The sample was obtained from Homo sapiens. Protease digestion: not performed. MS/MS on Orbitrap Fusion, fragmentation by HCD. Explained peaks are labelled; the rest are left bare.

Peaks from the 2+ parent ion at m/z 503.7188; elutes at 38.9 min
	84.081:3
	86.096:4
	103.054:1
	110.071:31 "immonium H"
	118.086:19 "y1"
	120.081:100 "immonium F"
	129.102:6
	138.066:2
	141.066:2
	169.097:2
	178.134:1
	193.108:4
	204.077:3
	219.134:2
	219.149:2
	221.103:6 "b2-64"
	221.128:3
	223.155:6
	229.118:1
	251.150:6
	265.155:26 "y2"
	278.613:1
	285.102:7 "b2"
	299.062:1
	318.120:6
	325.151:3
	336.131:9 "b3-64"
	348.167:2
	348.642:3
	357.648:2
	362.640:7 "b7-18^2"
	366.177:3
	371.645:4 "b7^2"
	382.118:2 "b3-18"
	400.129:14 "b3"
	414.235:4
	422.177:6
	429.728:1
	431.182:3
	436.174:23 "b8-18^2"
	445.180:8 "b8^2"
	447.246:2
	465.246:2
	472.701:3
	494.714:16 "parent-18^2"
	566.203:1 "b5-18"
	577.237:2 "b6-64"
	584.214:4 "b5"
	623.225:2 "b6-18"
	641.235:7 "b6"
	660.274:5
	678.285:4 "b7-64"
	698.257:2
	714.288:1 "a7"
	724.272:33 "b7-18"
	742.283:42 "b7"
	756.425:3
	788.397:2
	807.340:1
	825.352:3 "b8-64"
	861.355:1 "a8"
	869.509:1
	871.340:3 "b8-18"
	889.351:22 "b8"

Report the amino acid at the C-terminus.
That is valine (V).

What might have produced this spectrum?
HM[Oxidation]DPSGTFV
Est. probability: 99%
Next best: -
Further peaks fit a co-eluting peptide: HLDVKPANI (2+, m/z 503.79): b2 251.150, b3 366.177, y4 414.235, b4 465.246, y7 756.425, y8 869.509